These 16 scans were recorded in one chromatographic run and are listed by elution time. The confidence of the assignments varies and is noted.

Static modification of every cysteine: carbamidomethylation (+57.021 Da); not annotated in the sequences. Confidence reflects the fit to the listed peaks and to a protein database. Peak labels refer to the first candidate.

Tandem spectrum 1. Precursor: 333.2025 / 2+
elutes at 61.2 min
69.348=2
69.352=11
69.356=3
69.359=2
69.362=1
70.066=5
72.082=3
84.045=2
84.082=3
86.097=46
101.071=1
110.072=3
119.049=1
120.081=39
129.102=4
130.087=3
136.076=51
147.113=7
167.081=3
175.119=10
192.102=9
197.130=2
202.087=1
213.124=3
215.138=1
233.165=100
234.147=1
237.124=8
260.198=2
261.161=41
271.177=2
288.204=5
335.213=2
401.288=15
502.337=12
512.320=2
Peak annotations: no ion series assigned
Proposed peptide: not identified
Measured neutral mass: 664.390 Da

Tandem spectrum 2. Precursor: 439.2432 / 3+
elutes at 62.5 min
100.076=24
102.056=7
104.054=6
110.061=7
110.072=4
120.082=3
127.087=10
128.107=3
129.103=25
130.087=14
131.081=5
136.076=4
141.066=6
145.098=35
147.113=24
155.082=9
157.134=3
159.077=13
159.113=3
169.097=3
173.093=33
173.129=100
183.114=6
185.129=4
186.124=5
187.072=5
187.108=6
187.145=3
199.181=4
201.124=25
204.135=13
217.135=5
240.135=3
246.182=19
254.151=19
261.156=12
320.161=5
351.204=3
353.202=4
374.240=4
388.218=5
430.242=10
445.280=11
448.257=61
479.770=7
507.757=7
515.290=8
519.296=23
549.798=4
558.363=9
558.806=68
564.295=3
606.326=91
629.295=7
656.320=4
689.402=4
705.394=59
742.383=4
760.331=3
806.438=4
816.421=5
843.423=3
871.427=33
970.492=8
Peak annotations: no ion series assigned
Proposed peptide: unidentified
Measured neutral mass: 1314.708 Da
Seems to contain ions of: GKNEAEMLAINK, charge 3, m/z 439.90; its peaks: y_1 at 147.113; b_2 at 186.124; y_2 at 261.156; y_3 at 374.240; y_4 at 445.280; y_5 at 558.363; y_6 at 689.402; b_7 at 760.331

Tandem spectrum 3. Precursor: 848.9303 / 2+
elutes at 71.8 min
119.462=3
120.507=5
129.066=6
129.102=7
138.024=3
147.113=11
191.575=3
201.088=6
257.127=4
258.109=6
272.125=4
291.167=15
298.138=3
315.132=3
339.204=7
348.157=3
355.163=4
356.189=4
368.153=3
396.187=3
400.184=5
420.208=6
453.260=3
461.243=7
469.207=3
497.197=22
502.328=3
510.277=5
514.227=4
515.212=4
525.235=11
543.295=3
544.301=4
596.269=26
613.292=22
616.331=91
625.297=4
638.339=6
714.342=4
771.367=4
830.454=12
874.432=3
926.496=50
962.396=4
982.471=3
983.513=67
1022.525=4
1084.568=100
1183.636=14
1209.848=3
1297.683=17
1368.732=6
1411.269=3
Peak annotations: no ion series assigned
Proposed peptide: not identified
Measured neutral mass: 1695.846 Da

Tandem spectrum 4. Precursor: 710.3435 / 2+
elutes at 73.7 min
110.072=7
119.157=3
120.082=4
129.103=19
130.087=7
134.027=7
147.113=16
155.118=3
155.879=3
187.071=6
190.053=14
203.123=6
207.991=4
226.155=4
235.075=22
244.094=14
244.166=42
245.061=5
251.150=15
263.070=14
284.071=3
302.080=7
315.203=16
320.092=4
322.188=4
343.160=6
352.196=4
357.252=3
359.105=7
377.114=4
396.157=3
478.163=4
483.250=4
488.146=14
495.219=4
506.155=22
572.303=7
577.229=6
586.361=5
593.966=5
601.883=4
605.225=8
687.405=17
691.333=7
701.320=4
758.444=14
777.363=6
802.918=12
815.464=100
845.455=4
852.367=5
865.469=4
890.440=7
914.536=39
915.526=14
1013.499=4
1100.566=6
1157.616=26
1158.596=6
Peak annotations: no ion series assigned
Proposed peptide: unknown
Measured neutral mass: 1418.672 Da

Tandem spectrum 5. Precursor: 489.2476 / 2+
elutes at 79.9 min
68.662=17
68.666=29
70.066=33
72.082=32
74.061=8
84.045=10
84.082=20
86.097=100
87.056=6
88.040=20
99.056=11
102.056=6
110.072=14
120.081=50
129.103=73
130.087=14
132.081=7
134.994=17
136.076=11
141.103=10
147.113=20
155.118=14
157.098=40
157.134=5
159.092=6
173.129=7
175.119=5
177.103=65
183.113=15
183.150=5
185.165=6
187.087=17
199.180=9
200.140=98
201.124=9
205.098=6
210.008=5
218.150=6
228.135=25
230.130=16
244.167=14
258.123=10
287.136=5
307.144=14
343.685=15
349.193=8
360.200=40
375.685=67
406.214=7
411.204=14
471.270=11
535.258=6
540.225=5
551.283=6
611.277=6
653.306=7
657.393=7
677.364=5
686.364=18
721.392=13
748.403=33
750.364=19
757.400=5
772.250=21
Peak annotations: no ion series assigned
Proposed peptide: no peptide assigned
Measured neutral mass: 976.481 Da

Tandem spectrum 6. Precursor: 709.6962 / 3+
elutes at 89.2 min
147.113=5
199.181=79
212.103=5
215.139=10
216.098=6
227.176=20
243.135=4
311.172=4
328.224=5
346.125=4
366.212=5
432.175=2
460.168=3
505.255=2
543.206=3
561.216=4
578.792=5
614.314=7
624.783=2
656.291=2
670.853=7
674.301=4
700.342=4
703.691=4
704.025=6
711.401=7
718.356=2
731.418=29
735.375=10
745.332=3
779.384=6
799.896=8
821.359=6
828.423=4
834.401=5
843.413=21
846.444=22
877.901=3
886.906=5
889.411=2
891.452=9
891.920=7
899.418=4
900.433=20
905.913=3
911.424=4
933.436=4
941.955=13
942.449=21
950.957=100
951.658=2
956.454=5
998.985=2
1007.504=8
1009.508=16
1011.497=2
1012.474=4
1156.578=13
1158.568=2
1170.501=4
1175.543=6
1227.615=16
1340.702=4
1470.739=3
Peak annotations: no ion series assigned
Proposed peptide: no confident match
Measured neutral mass: 2126.067 Da

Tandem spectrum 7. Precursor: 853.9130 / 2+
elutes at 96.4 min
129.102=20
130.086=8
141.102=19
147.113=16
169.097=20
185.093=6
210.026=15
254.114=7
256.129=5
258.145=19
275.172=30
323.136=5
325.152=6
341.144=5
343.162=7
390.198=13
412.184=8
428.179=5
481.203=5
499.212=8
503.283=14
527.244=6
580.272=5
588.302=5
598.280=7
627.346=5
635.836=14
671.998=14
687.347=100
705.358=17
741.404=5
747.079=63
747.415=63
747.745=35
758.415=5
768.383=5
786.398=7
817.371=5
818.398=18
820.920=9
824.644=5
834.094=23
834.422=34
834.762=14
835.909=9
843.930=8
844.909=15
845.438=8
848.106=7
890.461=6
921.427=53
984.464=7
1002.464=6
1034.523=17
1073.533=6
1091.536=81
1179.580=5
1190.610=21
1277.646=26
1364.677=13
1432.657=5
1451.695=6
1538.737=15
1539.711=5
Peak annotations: y_1 +K at 147.113; y_11 at 1190.610; b_10 at 1091.536; y_1-H2O at 129.102; y_1-NH3 at 130.086; precursor-H2O++ at 844.909
Proposed peptide: IANSMVSTWTGPPAM(ox)K
How sure: 15%
Also possible: AAAEATQETVESLMQK, 15%
More than one sequence is compatible with the scan.
Measured neutral mass: 1705.811 Da

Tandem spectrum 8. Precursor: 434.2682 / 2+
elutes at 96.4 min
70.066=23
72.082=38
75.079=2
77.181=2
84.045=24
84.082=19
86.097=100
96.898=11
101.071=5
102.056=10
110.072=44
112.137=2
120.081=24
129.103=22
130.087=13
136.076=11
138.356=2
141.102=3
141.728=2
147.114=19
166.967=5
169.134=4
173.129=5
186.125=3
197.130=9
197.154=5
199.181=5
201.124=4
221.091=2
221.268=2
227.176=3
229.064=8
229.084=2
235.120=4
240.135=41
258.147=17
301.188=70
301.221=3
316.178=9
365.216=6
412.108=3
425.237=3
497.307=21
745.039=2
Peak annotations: y_1 +K at 147.114; y_3 +PG at 301.188; y_5 +PV at 497.307; b_3 +GSL at 258.147; y_1-H2O at 129.103; y_1-NH3 at 130.087; y_2-H2O at 186.125; b_3-H2O at 240.135; PV-CO internal at 169.134; SL-CO internal at 173.129; PV internal at 197.130; LL-CO internal at 199.181; SL internal at 201.124; LL internal at 227.176; imm(P) at 70.066; imm(V) at 72.082; imm(K-NH3) at 84.082; imm(L/I) at 86.097
Proposed peptide: GSLLPVPGK
How sure: 40%
Also possible: none
Measured neutral mass: 866.522 Da

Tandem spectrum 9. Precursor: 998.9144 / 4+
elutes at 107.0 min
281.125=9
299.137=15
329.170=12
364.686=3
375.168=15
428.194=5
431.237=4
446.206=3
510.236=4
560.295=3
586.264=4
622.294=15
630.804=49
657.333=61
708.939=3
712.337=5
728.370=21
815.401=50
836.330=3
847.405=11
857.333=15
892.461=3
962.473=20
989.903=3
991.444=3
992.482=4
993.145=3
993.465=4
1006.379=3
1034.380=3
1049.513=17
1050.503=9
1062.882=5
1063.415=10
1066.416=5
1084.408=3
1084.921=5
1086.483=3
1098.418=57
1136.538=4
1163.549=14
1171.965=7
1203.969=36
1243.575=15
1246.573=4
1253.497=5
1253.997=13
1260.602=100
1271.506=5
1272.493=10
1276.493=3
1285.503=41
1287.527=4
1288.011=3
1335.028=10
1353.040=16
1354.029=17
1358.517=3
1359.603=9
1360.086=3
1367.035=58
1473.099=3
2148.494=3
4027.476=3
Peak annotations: no ion series assigned
Proposed peptide: no reliable match
Measured neutral mass: 3991.628 Da

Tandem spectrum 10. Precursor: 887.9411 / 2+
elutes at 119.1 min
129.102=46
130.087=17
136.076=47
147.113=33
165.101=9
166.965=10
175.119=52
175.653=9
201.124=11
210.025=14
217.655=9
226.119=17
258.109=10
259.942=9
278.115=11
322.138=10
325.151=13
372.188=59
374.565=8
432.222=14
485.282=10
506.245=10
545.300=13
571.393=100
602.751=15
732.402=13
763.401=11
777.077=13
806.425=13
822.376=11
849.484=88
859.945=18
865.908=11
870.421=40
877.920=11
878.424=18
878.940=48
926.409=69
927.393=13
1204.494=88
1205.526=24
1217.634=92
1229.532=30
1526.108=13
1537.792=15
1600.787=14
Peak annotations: y_1 +R at 175.119; y_5 at 571.393; y_7 +YD at 849.484; b_7 at 926.409; b_9 +YD at 1204.494; b_9++ at 602.751; b_13 at 1600.787; precursor-H2O++ at 878.940; imm(Y) at 136.076
Proposed peptide: FQRDTYDYDIAVLR
How sure: 40%
Also possible: none
Measured neutral mass: 1773.868 Da

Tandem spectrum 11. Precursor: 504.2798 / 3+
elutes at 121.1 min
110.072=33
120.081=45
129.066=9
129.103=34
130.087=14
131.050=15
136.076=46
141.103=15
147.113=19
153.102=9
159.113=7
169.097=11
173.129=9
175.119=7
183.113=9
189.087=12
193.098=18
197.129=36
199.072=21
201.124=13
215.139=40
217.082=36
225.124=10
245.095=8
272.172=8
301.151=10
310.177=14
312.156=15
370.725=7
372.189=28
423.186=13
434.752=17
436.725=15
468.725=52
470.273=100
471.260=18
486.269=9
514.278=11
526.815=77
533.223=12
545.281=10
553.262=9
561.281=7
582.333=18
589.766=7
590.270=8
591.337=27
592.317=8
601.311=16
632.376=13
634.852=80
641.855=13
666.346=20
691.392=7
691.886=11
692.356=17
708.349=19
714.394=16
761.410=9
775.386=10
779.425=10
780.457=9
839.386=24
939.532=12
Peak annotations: y_1 +K at 147.113; y_2 +Y at 310.177; y_4 +NE at 553.262; y_5 +L at 666.346; y_6 +I at 779.425; y_10++ at 641.855; y_11++ +V at 691.392; y_1-H2O at 129.103; y_1-NH3 at 130.087; y_6-H2O at 761.410; b_4-H2O at 514.278; b_5-H2O at 601.311; b_6-H2O at 714.394; a_2 at 201.124; imm(F) at 120.081; imm(Y) at 136.076
Proposed peptide: EVFRSIILNEYK
How sure: 95%
Also possible: none
From protein: Polyribonucleotide nucleotidyltransferase 1, mitochondrial (Pnpt1, Q8K1R3)
Taxon: Mus musculus
Measured neutral mass: 1509.818 Da

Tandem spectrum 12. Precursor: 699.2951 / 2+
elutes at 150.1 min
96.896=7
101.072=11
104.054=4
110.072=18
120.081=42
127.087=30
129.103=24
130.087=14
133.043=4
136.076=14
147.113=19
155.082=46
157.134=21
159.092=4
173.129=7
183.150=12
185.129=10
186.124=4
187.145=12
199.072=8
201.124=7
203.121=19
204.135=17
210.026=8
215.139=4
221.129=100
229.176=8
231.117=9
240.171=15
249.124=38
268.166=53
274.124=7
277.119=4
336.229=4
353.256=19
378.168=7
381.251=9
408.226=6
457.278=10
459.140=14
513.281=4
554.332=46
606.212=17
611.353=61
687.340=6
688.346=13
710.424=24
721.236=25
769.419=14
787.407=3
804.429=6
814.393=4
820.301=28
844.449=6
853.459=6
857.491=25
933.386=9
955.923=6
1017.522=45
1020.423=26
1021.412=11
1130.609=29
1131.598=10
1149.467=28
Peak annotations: no ion series assigned
Proposed peptide: none found
Measured neutral mass: 1396.576 Da

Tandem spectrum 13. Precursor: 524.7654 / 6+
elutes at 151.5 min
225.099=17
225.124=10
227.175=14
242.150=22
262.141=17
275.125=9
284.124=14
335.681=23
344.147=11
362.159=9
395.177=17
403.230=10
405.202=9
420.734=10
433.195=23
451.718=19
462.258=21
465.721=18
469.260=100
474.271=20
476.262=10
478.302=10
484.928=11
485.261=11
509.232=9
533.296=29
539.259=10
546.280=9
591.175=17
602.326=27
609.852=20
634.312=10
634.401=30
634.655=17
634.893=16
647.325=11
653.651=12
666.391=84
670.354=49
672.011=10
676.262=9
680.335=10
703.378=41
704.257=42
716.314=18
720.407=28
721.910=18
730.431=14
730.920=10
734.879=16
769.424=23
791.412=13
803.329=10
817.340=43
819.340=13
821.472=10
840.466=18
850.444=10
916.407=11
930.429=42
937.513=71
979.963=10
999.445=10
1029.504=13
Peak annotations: no ion series assigned
Proposed peptide: unassigned
Measured neutral mass: 3142.549 Da

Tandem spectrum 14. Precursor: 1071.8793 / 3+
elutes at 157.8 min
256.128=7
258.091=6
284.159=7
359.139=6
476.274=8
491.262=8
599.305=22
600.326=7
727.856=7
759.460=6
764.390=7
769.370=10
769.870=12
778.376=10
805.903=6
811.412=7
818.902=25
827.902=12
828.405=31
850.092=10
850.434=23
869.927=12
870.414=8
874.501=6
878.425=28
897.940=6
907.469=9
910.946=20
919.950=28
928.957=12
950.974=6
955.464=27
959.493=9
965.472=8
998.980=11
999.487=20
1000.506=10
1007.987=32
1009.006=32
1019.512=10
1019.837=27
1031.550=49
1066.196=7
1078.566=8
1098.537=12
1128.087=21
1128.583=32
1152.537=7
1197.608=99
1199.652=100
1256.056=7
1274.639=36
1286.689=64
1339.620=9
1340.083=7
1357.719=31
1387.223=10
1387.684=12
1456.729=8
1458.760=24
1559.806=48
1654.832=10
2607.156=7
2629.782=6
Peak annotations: no ion series assigned
Proposed peptide: no peptide assigned
Measured neutral mass: 3212.616 Da

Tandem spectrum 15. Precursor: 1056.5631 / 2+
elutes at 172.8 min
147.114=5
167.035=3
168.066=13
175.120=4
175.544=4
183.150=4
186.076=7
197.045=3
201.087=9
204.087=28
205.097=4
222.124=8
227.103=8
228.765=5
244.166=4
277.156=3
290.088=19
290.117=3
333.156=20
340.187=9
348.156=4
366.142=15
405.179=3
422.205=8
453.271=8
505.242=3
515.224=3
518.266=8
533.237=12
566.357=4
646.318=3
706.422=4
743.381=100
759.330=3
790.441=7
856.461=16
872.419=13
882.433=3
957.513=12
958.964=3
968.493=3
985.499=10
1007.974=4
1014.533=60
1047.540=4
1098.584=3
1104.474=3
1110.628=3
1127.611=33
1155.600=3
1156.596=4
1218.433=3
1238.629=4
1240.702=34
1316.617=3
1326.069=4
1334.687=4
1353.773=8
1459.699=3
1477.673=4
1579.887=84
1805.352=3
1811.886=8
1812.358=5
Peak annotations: no ion series assigned
Proposed peptide: no reliable match
Measured neutral mass: 2111.112 Da

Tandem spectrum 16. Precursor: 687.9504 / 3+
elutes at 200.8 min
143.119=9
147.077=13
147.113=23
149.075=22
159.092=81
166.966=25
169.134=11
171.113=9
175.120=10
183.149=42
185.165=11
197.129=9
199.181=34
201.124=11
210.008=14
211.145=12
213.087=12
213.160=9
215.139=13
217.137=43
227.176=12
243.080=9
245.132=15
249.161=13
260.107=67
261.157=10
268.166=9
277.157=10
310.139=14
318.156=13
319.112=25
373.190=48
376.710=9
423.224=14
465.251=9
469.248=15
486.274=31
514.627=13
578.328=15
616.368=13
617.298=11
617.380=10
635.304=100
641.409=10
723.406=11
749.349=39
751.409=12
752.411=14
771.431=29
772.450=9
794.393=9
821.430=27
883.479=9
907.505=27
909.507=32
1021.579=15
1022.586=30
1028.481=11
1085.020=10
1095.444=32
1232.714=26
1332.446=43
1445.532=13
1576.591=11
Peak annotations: no ion series assigned
Proposed peptide: no reliable match
Measured neutral mass: 2060.829 Da

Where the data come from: organism=Mus musculus. The study asks how the mRNA-binding protein CLUH organises mitochondrial metabolism in liver cells in response to nutrients. Label-free proteomics compared primary hepatocytes from liver-specific Cluh knockout mice and wild-type littermates, under basal glucose-rich medium and after 2 h of HBSS starvation. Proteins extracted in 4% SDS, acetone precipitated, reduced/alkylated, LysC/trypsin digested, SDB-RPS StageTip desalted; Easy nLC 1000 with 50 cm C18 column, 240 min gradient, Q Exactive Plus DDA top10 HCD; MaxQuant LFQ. Sample details: material: primary hepatocytes; genotype: liver-specific Cluh knockout. The digest was prepared with trypsin. Peptide fragmentation: HCD.